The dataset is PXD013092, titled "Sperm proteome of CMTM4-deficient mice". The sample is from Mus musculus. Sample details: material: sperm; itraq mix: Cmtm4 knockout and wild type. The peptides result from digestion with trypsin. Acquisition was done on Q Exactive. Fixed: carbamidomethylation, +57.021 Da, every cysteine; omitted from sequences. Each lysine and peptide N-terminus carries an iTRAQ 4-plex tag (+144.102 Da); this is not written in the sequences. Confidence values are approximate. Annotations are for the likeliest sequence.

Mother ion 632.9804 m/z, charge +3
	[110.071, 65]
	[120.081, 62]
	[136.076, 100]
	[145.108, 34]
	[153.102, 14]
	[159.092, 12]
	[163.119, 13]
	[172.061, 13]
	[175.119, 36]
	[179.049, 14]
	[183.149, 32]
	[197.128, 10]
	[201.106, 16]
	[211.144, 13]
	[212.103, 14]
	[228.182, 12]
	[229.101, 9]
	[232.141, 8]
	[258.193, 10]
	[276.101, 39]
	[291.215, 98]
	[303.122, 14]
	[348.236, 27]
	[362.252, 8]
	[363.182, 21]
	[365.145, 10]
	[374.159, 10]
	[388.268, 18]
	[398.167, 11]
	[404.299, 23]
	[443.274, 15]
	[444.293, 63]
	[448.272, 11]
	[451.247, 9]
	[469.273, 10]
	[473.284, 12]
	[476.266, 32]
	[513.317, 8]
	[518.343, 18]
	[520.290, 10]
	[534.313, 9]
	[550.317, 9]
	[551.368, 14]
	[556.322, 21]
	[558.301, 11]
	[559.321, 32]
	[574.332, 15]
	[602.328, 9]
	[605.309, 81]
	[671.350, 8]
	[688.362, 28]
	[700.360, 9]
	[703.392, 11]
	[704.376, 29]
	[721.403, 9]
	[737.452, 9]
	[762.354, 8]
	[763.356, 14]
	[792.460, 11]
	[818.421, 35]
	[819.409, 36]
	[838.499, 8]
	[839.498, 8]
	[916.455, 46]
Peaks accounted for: 175.119 -> y1; 444.293 -> y4; 559.321 -> y5; 688.362 -> y6; 819.409 -> y7; 916.455 -> y8; 232.141 -> b1; 363.182 -> b2; 476.266 -> b3; 605.309 -> b4; 704.376 -> b5; 818.421 -> b6; 448.272 -> a3; 136.076 -> immonium Y; 145.108 -> whole tag
Candidate sequences:
#1 SMLEVNYPMEN(+0.98)GIVR | confident
Intensity explained: 42%
Backbone bonds with an ion: 12 of 14
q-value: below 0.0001
Observed mass: 1895.919 Da